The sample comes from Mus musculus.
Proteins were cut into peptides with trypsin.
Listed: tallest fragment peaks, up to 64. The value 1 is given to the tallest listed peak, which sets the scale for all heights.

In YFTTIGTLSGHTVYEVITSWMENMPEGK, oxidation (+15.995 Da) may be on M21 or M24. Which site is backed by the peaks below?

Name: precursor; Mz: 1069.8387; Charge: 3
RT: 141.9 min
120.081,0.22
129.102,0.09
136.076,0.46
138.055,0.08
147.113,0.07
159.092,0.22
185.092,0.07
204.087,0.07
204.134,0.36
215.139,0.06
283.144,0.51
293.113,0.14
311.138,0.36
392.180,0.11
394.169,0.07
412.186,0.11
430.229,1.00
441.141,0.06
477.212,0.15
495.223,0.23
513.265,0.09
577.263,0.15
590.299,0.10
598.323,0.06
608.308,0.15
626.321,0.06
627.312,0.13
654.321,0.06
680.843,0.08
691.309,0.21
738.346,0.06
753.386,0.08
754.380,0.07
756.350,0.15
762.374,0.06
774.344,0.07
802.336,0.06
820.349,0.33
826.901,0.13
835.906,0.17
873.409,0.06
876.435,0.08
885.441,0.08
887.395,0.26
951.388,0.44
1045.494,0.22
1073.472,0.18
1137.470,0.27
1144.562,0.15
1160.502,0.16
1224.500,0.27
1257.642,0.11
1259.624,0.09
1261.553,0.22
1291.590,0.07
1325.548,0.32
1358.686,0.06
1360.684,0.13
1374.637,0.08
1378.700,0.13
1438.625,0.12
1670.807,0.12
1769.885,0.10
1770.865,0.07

M24 fits y5 at 577.263, y6 at 691.309 and y7 at 820.349; the alternative, M21, fails to. M24 is the site: YFTTIGTLSGHTVYEVITSWMENM[Oxidation]PEGK.

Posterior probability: 99%
Assignments:
  120.08 imm F
  129.10 y1-H2O
  136.08 imm Y
  147.11 y1
  159.09 imm W
  204.13 y2
  215.14 internal TI
  283.14 a2
  293.11 internal YE
  311.14 b2
  392.18 internal VYE
  412.19 b3
  430.23 y4
  495.22 b4-H2O
  513.27 y5-CH4SO
  577.26 y5
  598.32 a5
  608.31 b5-H2O
  626.32 b5
  627.31 y6-CH4SO
  680.84 b13-H2O++
  691.31 y6
  756.35 y7-CH4SO
  762.37 b14-H2O++
  802.34 y7-H2O
  820.35 y7
  826.90 b15-H2O++
  835.91 b15++
  876.44 b16-H2O++
  885.44 b16++
  887.40 y8-CH4SO
  951.39 y8
  1073.47 y9-CH4SO
  1137.47 y9
  1160.50 y10-CH4SO
  1224.50 y10
  1261.55 y11-CH4SO
  1291.59 y23++
  1325.55 y11
  1360.68 b13-H2O
  1374.64 y12-CH4SO
  1378.70 b13
  1438.63 y12
  1670.81 b15
  1769.89 b16